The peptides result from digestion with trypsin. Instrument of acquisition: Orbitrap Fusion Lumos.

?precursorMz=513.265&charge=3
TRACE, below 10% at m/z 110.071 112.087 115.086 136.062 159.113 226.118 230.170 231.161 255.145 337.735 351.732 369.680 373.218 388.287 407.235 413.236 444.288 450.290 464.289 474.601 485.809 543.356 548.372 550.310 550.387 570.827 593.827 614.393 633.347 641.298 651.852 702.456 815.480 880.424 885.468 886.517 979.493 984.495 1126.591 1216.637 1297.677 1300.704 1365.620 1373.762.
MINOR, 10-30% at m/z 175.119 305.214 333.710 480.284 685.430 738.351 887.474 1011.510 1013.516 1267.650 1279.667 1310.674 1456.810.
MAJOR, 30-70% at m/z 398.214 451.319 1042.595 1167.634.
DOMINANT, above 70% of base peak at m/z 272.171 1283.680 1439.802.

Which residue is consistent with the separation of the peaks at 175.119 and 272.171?
The gap is 97.052, which matches proline (P), residue mass 97.053.

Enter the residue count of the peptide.
Its length is 11 residues.

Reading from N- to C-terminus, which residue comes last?
That is arginine (R).

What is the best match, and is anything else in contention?
- [+304.2071]-RVAAPQDGS[+79.9663]PR: almost certain

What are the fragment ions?
272.171 = y2, 1042.595 = b7, 398.214 = y4-98, 175.119 = y1, 738.351 = y7-98, 305.214 = cleaved tag, 685.430 = b4-17, 614.393 = b3-17, 543.356 = b2-17, 550.310 = b8^2, 255.145 = y2-17, 979.493 = y10-98, 369.680 = y7-98^2, 464.289 = b6^2, 880.424 = y9-98, 112.087 = imm(R-17), 351.732 = b4^2, 633.347 = b10-98^2, 641.298 = y6-98, 702.456 = b4, 231.161 = b1^2

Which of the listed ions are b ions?
b1, b4, b6, b7 and b8.

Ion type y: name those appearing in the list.
y1 and y2.

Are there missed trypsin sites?
Missed cleavages: 1; C-terminal to R1.